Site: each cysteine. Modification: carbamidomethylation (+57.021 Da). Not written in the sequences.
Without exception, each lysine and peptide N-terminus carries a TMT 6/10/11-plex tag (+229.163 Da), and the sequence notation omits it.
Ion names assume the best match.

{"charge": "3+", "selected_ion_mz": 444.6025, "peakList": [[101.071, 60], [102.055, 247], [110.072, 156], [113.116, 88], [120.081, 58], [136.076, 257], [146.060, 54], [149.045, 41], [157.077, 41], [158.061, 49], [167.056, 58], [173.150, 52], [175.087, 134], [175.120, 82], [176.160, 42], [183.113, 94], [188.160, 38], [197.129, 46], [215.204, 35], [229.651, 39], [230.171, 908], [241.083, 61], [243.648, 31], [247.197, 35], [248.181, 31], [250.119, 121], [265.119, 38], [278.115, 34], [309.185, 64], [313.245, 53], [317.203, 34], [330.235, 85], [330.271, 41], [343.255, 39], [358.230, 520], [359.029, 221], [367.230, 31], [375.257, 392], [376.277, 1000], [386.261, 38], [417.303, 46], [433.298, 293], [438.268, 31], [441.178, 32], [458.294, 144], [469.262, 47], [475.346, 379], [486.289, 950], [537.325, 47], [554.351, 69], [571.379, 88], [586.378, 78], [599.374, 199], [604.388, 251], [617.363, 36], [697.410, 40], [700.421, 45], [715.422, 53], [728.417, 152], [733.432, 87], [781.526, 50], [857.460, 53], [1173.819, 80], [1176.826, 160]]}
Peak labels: {"376.277": "y1 +K", "475.346": "y2 +V", "604.388": "y3 +E", "733.432": "y4 +E", "358.230": "b1 +Q", "486.289": "b2 +Q", "599.374": "b3 +L", "728.417": "b4 +E", "857.460": "b5 +E", "586.378": "y3-H2O", "715.422": "y4-H2O", "469.262": "b2-NH3", "330.235": "a1", "458.294": "a2", "571.379": "a3", "700.421": "a4", "101.071": "immonium Q", "102.055": "immonium E", "230.171": "cleaved tag"}
Matches:
- QQLEEVK: almost certain
Modifications: only the fixed ones; Chemical formula: C53[13C]8H104N12[15N]2O18; Precursor mass error: -0.4 ppm; Share of listed intensity explained: 60%; Bonds covered: 6 of 6; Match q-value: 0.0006; Measured neutral mass: 1330.786 Da

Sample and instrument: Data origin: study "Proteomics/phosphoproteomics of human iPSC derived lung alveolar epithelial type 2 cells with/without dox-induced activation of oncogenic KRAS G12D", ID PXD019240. The sample material stems from Homo sapiens. The protein sample was treated with trypsin for digestion. Which instrument? Q Exactive HF-X. Fragments with a clear isotope pattern were recalculated as singly charged ions.